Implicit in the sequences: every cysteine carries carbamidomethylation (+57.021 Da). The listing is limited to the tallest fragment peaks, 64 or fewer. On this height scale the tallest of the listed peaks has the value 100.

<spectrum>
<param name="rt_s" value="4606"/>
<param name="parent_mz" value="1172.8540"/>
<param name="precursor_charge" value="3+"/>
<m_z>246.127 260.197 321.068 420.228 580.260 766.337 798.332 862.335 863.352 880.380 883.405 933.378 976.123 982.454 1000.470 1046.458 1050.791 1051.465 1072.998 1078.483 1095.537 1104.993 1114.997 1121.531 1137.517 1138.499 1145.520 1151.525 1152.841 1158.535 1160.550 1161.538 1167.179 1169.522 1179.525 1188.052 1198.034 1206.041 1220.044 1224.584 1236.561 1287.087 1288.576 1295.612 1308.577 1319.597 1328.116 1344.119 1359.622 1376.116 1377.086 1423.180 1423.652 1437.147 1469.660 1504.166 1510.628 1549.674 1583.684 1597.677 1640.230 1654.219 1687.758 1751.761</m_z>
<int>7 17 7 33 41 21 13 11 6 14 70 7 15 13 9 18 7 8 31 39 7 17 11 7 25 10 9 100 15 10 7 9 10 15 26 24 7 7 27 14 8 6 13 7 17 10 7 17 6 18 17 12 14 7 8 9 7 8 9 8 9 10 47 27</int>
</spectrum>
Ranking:
1) [+42.0106]-ANM[+15.9949]TDRDAIIEAYNDVRSDETPTNWCCLK | 0.99
Theoretical neutral mass: 3515.5392 Da
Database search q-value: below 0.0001
Protein's organism: Dreissena polymorpha
Order taken from the database: A1-D7, I10-E11, Y13-D15, V16-R17, S18-D19, P22-T23, L28-K29
Assigned peaks:
260.197,y2+ +LK
420.228,y3+ +C
580.260,y4+ +C
766.337,y5+ +W
880.380,y6+ +N
1078.483,y8+ +PT
1179.525,y9+ +T
1308.577,y10+ +E
1510.628,y12+ +SD
883.405,y14++ +VR
1114.997,y18++
1328.116,y22++
862.335,b7+
933.378,b8+ +A
1046.458,b9+ +I
1288.576,b11+ +IE
1359.622,b12+ +A
1751.761,b15+ +YND
1104.993,b19++
1169.522,b20++ +E
1220.044,b21++ +T
1376.116,b24++ +PTN
863.352,y6-NH3+
1319.597,y22-NH3++
982.454,b9-CH4SO+
1224.584,b11-CH4SO+
1687.758,b15-CH4SO+
1151.525,prec-CH4SO+++
1167.179,prec-NH3+++
321.068,internal CC

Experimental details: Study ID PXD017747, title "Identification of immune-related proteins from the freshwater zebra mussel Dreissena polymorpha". organism=Dreissena polymorpha. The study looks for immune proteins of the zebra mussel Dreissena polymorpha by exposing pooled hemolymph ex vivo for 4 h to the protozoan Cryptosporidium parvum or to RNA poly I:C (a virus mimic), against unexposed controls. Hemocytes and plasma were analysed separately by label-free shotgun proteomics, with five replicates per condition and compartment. Digestion protease: trypsin. Data were collected on Q Exactive HF.